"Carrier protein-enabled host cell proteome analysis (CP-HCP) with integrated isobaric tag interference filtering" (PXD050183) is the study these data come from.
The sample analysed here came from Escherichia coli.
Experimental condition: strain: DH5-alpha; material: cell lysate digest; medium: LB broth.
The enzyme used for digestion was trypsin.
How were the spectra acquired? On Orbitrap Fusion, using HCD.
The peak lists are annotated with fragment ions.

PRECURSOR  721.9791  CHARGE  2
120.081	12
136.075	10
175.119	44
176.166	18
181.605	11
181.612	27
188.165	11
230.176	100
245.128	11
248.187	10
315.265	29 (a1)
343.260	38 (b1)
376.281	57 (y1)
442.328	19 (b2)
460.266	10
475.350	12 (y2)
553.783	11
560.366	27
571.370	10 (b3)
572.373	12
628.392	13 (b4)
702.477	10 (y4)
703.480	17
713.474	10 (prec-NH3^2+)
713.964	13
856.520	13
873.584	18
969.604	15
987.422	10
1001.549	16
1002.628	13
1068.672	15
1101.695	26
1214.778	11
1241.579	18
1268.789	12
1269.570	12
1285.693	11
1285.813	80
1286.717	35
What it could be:
1) (+229.16)-IVEGINLVK(+229.16) | 99%
Modifications: a TMT 6/10/11-plex tag on the N-terminus and a TMT 6/10/11-plex tag on K9
Molecular formula: C61[13C]8H121N13[15N]2O17
Theoretical neutral mass: 1441.9274 Da
Error: +11.3 ppm
Share of listed intensity explained: 23%
Backbone bonds with an ion: 7 of 8
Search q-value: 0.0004
Protein's organism: Escherichia coli
Observed mass: 1441.944 Da
Peptide ends: one end was not made by the enzyme